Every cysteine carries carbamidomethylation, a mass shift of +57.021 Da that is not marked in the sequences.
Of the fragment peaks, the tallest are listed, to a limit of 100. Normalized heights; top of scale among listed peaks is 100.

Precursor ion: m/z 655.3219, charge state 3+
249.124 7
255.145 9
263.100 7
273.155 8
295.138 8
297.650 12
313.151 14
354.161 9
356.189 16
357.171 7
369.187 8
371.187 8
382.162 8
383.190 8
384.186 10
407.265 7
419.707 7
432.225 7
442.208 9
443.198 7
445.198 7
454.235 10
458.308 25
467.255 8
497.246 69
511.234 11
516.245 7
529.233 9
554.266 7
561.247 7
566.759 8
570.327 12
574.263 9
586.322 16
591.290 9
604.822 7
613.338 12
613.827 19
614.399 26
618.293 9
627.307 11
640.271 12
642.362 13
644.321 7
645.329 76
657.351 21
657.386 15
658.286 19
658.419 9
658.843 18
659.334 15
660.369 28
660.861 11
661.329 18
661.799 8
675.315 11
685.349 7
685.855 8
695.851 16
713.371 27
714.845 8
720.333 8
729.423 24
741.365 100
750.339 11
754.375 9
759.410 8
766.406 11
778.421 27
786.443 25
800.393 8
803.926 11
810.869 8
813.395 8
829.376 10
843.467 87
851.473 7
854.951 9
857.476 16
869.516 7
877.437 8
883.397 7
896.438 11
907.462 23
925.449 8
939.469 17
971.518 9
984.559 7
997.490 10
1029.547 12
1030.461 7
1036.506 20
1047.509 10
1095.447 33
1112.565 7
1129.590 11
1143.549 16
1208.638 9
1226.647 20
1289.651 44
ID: PNTFNTPGVEEHAYFLK
How sure: 99%
PTMs: none; Chemical formula: C91H130N22O27; Mass error: -1.9 ppm; Share of listed intensity explained: 23%; Bonds covered: 9 of 16; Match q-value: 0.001; Neutral mass: 1962.944 Da; Order not fixed by the main ion series: P1-T3, F4-N5, P7-G8, H12-A13, F15-K17
Identified fragments:
mz,ion
407.265,y3 +FLK
570.327,y4 +Y
778.421,y6 +HA
907.462,y7 +E
454.235,y7(2+)
1036.506,y8 +E
1289.651,y11 +PGV
645.329,y11(2+)
695.851,y12(2+) +T
313.151,b3 +PNT
574.263,b5 +FN
675.315,b6 +T
829.376,b8 +PG
925.449,y16-17(2+)
295.138,b3-18
442.208,b4-18
443.198,b4-17
658.286,b6-17
383.190,PGVE internal

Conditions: organism=Arabidopsis thaliana. Experimental condition: extract: IgG bead affinity purification, in-gel tryptic digest. The sample was digested using trypsin. Instrument: maXis.